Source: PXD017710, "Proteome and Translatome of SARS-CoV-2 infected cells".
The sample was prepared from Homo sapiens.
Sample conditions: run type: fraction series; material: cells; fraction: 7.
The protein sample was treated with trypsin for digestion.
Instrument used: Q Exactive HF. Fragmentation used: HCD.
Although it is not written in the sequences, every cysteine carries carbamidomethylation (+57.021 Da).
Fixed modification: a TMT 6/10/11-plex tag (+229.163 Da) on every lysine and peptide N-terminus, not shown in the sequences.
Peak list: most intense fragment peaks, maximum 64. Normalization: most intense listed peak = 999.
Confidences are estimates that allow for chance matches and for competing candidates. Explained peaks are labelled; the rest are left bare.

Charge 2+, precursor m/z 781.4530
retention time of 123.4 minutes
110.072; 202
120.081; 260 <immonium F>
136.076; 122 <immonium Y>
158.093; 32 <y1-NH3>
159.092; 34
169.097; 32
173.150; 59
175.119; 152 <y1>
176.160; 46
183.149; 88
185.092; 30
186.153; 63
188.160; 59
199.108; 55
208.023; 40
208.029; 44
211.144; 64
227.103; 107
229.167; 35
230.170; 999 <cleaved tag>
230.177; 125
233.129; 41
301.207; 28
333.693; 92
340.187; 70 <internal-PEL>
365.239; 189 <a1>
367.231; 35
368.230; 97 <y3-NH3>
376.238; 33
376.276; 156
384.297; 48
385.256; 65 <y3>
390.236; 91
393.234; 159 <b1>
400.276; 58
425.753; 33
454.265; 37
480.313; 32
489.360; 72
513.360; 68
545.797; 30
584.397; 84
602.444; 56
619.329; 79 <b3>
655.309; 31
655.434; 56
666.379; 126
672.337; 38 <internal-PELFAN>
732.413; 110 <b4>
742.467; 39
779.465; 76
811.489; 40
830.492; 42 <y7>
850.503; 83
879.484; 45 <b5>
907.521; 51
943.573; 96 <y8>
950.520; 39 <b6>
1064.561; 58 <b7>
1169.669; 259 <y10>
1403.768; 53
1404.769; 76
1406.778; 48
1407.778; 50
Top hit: YPELFANLPIR, 0.99
Molecular formula: C72[13C]4H117N16[15N]O18 | Calculated mass: 1560.8867 Da | Share of listed intensity explained: 51% | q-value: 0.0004 | Protein's organism: Homo sapiens